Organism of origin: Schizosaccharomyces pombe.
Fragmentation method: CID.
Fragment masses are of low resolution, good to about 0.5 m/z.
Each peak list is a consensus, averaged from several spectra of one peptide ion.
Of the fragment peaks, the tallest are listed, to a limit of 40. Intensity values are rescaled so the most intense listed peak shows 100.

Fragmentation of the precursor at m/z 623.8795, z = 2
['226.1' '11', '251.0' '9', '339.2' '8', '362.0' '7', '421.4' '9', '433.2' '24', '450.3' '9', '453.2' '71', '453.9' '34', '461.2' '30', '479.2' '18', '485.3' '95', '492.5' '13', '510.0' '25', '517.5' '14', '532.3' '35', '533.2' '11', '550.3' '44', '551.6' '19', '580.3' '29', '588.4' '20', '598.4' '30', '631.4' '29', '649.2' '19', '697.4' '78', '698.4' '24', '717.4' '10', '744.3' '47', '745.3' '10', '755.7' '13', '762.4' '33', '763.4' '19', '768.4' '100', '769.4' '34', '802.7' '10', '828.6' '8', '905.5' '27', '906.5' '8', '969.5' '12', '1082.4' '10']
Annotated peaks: y4 at 485.3, y5 at 598.4, y6 at 697.4, y7 at 768.4, y8 at 905.5, y8++ at 453.2, y9++ at 510.0, b4 at 479.2, b5 at 550.3, b6 at 649.2, b7 at 762.4, y5-H2O at 580.3, b4-H2O at 461.2, b5-H2O at 532.3, b6-H2O at 631.4, b7-H2O at 744.3, b9-H2O at 969.5, b5-H2O isotope at 533.2, y6 isotope at 698.4, b7-H2O isotope at 745.3, b7 isotope at 763.4, y7 isotope at 769.4, y8 isotope at 906.5
Possible peptides:
- EVIHAVLPQLK [0.99]
Modifications: none
Elemental formula: C58H99N15O15
Calculated monoisotopic mass: 1245.7445 Da
Source protein: MYG1 protein C694.04c (SPAC694.04c, Q9P7T6)
Location: 96-106
Organism: Schizosaccharomyces pombe
Order not fixed by the main ion series: E1-V2, P8-K11